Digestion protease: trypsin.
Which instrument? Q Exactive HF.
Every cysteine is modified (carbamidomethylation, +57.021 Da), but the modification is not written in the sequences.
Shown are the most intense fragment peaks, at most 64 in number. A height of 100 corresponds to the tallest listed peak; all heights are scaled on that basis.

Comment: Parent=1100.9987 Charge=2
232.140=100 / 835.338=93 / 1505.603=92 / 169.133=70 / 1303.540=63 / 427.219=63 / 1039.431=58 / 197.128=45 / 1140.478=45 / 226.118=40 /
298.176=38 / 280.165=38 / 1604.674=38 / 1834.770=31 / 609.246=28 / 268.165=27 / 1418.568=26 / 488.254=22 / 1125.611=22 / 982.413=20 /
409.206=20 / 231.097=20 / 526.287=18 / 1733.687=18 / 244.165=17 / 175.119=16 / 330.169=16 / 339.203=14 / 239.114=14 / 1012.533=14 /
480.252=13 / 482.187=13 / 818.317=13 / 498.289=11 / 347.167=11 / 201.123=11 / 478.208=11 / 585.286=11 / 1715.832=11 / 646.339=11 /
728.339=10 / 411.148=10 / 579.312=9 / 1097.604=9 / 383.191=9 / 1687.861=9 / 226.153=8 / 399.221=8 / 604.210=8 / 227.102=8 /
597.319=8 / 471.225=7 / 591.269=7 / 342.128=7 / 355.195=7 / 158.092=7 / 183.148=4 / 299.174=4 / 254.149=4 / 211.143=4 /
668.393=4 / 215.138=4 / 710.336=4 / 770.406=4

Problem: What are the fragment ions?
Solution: 175.119 = y1 +R, 232.140 = y2 +G, 347.167 = y3 +D, 478.208 = y4 +M, 609.246 = y5 +M, 835.338 = y7 +PE, 982.413 = y8 +F, 1039.431 = y9 +G, 1140.478 = y10 +T, 1303.540 = y11 +Y, 1418.568 = y12 +D, 1505.603 = y13 +S, 1604.674 = y14 +V, 1834.770 = y16 +TE, 268.165 = b3 +GLP, 597.319 = b6 +VTE, 158.092 = y1-NH3, 818.317 = y7-NH3, 579.312 = b6-H2O, 169.133 = internal PV-CO, 183.148 = internal LP-CO, 197.128 = internal PV, 201.123 = internal VT, 211.143 = internal LP, 227.102 = internal PE, 231.097 = internal TE, 280.165 = internal PVT-H2O, 298.176 = internal PVT, 427.219 = internal PVTE, 526.287 = internal PVTEV, 604.210 = internal PEMMD

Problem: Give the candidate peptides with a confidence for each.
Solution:
- GLPVTEVSDYTGFPEMMDGR - 99%

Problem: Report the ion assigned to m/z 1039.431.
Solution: That's y9 at m/z 1039.431, in other words the last 9 residues (GFPEMMDGR), charge 1+.